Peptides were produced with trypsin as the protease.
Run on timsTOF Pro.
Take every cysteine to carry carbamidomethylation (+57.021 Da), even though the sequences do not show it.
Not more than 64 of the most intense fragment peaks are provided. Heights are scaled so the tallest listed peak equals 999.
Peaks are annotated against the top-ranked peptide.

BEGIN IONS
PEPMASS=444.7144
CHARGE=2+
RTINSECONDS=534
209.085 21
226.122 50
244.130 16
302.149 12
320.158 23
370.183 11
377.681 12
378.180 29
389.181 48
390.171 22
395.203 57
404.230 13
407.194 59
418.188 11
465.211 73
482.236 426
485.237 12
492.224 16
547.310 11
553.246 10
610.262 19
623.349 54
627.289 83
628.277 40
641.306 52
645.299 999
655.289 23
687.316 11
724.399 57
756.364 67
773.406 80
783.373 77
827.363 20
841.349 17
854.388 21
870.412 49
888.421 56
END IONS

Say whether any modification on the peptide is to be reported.
The answer is no.

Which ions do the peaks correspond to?
395.203 is y3 +GYR, 482.236 is y4 +S, 645.299 is y5 +Y, 244.130 is b2 +DK, 407.194 is b3 +Y, 378.180 is y3-17, 465.211 is y4-17, 627.289 is y5-18, 628.277 is y5-17, 756.364 is y6-17, 226.122 is b2-18, 389.181 is b3-18, 390.171 is b3-17, 888.421 is precursor

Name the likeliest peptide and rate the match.
DKYSGYR
Posterior probability: 0.99
Next best: none close

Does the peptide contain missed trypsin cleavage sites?
Missed sites: 1, after K2.

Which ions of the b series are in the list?
b2 and b3.

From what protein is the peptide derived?
TonB-dependent receptor (BKM63_07250, A0A1J7BVF0), residues 583 to 589 (shared; other genes: 1).

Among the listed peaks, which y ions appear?
y3, y4 and y5.